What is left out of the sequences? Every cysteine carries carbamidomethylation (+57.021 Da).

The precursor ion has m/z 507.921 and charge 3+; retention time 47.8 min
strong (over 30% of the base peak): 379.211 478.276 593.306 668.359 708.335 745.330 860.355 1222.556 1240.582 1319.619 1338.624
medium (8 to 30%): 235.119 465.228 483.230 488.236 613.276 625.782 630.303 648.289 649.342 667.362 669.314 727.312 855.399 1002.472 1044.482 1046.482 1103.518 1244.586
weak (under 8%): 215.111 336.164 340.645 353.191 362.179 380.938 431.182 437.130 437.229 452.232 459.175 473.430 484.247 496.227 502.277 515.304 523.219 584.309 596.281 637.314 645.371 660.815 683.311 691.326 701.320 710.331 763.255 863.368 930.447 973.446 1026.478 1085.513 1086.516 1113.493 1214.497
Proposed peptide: ALPHTFFDDVFGR, probability 99%
Mods: none; Calculated mass: 1520.7412 Da; Matched intensity: 65%; From protein: Heat shock protein Hsp20 (SAMN05444388_11620, A0A1M5V7A3); Precursor neutral mass: 1520.741 Da
Peak assignments:
215.11: y2-NH3
235.12: internal-PH
362.18: y3-NH3
379.21: y3
465.23: b8^2
478.28: y4
484.25: y12^3
502.28: b5-H2O
593.31: y5
630.30: internal-PHTFF
649.34: b6-H2O
660.82: y11-NH3^2
667.36: b6
669.31: y11^2
708.34: y6
745.33: internal-PHTFFD
855.40: y7
1002.47: y8
1026.48: b9-H2O
1044.48: b9
1085.51: y9-H2O
1086.52: y9-H2O+i
1103.52: y9
1222.56: y10-H2O
1240.58: y10
1319.62: y11-H2O

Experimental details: The origin of the sample is Flavobacterium johnsoniae. The peptides come from proteins digested with trypsin. The instrument was timsTOF Pro.